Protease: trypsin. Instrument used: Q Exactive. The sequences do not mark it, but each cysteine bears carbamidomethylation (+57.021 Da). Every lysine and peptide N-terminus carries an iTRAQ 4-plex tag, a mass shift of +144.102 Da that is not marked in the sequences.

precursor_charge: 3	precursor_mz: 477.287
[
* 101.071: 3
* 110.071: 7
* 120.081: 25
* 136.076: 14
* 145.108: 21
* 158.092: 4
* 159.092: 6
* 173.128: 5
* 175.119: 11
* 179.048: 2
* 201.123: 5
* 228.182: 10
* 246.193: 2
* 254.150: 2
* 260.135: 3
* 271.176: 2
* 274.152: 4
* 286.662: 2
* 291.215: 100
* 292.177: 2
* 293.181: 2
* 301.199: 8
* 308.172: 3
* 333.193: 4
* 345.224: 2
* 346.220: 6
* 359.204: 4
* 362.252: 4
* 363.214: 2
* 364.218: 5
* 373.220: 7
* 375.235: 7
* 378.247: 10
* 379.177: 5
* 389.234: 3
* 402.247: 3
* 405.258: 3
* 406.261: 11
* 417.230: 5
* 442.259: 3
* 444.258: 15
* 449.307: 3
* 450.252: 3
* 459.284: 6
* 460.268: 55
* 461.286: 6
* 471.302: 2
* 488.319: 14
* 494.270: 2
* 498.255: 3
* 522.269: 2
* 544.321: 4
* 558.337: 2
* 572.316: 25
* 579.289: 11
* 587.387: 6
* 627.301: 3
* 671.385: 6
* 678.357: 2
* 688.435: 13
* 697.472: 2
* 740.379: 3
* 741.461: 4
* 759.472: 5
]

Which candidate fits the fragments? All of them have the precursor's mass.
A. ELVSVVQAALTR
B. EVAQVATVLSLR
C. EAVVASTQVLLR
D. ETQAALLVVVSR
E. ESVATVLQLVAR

Select B (EVAQVATVLSLR). Matching b and y ions: 2 for A, 11 for B, 3 for C, 2 for D and 3 for E.

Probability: 99%
Matched peaks:
- y1 +R, 175.12
- y3 +SL, 375.24
- y4 +L, 488.32
- y5 +V, 587.39
- y6 +T, 688.44
- y7 +A, 759.47
- b1 +E, 274.15
- b2 +V, 373.22
- b3 +A, 444.26
- b4 +Q, 572.32
- b5 +V, 671.39
- y1-NH3, 158.09
- y2-NH3, 271.18
- y7-H2O, 741.46
- a2, 345.22
- a4, 544.32
- immonium Q, 101.07
- whole tag, 145.11